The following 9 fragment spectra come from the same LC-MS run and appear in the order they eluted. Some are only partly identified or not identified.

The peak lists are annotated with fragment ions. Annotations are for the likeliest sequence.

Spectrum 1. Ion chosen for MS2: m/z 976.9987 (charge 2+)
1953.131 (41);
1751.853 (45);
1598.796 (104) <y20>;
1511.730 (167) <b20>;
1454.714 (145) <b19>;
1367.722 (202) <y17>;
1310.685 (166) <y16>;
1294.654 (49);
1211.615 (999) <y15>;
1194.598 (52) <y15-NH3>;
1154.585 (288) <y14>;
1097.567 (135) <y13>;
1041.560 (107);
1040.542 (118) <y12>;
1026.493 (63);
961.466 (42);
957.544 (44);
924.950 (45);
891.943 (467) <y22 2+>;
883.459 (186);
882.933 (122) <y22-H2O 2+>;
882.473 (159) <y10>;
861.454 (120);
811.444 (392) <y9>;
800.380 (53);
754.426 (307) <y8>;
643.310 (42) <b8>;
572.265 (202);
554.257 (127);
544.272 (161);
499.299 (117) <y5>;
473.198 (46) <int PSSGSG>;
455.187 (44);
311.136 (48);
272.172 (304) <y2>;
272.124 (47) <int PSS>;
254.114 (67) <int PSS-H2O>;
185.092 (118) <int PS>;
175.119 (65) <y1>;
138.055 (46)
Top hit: AVPSSGSGVGGGGTAGPGTGGLPR
Confidence: 99%
Modifications: none
Elemental formula: C80H133N27O30
Intensity explained: 76%
Protein match: Mitochondrial import receptor subunit TOM70 (TOMM70, O94826)

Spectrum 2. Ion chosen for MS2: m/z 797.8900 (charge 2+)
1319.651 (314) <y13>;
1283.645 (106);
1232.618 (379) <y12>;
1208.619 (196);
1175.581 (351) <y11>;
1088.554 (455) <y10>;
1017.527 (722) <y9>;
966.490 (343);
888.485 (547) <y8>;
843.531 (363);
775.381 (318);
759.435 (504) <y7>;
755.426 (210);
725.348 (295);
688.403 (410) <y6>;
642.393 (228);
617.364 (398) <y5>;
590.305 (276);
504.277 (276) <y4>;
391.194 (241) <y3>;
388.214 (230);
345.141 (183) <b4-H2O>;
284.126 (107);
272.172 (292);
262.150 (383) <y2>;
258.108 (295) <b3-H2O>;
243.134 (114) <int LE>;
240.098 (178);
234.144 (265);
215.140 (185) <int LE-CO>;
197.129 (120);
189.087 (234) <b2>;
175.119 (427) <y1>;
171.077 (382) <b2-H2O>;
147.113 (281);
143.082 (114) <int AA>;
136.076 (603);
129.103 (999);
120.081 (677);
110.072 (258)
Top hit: STSSGSAEEAALLESR
Confidence: 90%
Modifications: none
Elemental formula: C63H107N19O29
Intensity explained: 52%
Protein match: Meprin A subunit alpha (MEP1A, Q16819)

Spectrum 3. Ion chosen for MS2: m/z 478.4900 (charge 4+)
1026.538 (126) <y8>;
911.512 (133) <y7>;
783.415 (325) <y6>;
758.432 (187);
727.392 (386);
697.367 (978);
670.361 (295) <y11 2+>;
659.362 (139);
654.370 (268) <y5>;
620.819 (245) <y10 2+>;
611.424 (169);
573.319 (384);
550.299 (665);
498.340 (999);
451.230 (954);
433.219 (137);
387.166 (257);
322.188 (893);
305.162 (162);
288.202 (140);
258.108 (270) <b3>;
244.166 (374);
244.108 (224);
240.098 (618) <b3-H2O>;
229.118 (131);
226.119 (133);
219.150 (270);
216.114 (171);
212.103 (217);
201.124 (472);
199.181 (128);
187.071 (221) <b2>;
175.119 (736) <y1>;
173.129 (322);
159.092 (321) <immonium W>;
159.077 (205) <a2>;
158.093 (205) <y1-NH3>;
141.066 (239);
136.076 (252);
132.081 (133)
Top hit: ADAAGWVDVDKETLQHR
Confidence: 99%
Modifications: none
Elemental formula: C82H127N25O28
Intensity explained: 29%
Protein match: Sulfide:quinone oxidoreductase, mitochondrial (SQOR, Q9Y6N5)

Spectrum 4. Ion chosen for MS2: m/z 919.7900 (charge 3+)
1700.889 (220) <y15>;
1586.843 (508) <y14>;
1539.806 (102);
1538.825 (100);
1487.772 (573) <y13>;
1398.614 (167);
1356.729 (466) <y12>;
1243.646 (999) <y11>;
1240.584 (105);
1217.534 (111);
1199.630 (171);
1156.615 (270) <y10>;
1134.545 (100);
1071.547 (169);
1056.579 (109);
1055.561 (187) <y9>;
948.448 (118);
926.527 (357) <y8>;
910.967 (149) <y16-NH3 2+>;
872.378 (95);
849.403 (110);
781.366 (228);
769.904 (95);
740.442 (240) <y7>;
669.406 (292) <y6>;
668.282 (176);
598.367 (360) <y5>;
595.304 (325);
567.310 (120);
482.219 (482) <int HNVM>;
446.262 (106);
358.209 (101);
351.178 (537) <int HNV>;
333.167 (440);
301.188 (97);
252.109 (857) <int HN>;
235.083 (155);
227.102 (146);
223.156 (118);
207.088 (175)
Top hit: [Acetyl]-FWYQPRHNVMISTEWAAPNVLR
Confidence: 90%
Modifications: acetylation on the N-terminus
Elemental formula: C128H185N35O32S
Intensity explained: 63%
Protein match: Methanethiol oxidase (SELENBP1, Q13228)

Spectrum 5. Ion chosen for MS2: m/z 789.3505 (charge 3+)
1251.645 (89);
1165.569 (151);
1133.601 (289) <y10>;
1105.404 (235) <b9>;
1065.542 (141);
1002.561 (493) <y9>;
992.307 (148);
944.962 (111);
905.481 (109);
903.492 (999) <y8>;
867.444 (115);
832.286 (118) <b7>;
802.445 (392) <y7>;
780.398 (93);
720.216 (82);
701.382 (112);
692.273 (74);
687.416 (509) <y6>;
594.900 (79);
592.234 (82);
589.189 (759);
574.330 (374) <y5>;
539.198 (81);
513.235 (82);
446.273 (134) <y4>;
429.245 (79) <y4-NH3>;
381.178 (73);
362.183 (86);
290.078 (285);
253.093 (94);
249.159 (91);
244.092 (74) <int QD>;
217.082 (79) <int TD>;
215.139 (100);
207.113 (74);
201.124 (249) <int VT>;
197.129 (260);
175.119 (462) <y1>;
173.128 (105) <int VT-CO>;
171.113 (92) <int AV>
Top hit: [Carbamyl]-NGDVC[Carbamidomethyl]QDC[Carbamidomethyl]IQMVTDIQTAVR
Confidence: 90%
Modifications: carbamylation on the N-terminus, carbamidomethylation on C5 and carbamidomethylation on C8
Elemental formula: C93H156N30O36S3
Intensity explained: 58%
Protein match: Prosaposin (PSAP, P07602)

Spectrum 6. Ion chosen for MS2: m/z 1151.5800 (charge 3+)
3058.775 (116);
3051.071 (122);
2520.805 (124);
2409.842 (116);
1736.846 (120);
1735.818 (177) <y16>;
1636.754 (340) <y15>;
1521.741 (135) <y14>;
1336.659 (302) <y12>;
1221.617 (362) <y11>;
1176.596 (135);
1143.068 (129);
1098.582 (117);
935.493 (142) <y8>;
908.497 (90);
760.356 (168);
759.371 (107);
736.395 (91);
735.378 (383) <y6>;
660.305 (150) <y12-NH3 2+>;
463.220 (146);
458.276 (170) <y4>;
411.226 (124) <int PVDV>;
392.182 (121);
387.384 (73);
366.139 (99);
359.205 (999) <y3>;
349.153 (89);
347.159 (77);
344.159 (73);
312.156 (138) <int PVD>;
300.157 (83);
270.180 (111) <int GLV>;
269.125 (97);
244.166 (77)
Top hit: [Carbamyl]-QVKVQGPKGLVEPVDVVDNADGTQTVNYVPSR at M+1
Confidence: 60%
Other candidates: [Carbamyl]-QVKVQ[Deamidated]GPKGLVEPVDVVDNADGTQTVNYVPSR, probability 25%; [Carbamyl]-Q[Deamidated]VKVQGPKGLVEPVDVVDNADGTQTVNYVPSR, probability 5%
Protein match: Filamin-A (FLNA, P21333)

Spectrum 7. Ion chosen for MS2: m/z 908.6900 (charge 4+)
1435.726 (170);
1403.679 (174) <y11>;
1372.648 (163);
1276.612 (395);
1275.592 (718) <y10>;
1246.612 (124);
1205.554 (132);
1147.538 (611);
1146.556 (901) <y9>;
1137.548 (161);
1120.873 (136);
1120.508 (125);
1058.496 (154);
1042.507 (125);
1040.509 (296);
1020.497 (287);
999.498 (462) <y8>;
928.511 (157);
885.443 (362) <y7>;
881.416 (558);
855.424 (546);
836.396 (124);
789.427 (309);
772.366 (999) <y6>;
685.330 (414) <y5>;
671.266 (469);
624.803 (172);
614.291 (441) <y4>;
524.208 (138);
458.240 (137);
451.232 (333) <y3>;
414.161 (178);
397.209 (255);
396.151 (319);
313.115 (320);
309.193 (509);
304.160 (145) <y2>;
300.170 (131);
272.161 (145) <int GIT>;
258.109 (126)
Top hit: [Acetyl]-NANFYKDSGITYLGIKANDTQEFNLSAYFER
Confidence: 90%
Modifications: acetylation on the N-terminus
Elemental formula: C164H239N41O53
Intensity explained: 41%
Protein match: Dual specificity protein phosphatase 3 (DUSP3, P51452)

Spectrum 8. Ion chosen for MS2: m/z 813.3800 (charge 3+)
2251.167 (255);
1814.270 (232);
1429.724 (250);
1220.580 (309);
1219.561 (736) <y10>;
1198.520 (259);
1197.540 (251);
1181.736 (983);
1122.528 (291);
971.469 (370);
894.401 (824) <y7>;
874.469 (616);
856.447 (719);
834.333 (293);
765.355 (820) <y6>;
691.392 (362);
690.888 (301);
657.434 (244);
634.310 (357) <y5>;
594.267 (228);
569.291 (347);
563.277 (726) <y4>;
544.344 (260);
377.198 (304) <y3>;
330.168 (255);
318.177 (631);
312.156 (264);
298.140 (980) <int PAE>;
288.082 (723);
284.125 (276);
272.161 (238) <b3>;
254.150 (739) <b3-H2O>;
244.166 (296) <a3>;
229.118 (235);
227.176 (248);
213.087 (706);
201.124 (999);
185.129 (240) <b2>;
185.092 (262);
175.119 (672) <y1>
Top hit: ALSLPAESYGNDPDIEMAWAMR at M+1
Confidence: 90%
Modifications: none
Elemental formula: C106H161N27O35S2
Intensity explained: 38%
Protein match: Protein PBDC1 (PBDC1, Q9BVG4)

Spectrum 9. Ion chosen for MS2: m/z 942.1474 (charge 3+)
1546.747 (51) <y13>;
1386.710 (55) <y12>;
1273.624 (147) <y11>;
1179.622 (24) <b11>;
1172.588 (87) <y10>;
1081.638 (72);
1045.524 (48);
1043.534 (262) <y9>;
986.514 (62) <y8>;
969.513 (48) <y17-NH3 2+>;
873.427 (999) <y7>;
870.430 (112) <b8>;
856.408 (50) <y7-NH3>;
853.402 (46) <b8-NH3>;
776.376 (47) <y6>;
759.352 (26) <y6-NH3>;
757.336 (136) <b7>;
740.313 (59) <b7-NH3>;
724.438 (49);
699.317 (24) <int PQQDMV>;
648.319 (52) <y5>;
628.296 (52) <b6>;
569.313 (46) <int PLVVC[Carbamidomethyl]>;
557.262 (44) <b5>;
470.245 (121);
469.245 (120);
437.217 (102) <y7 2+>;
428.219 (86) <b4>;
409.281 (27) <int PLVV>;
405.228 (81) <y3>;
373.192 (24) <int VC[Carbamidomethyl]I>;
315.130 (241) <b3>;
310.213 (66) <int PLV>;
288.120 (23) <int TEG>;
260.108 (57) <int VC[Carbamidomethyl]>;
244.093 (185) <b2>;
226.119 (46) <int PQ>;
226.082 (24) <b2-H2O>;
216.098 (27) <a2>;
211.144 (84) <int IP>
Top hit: NEAIEAEIPLVVC[Carbamidomethyl]ITEGIPQQDMVR
Confidence: 99%
Modifications: carbamidomethylation on C13
Elemental formula: C121H202N32O41S2
Intensity explained: 90%
Protein match: Succinate--CoA ligase [ADP/GDP-forming] subunit alpha, mitochondrial (SUCLG1, P53597)

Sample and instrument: The sample was taken from Homo sapiens. Experimental condition: material: colon mucosa biopsy (sigmoid); clinical group: healthy control; method: nanoLC C18, Q Exactive Plus, positive DDA, label-free. Fragmentation method: HCD.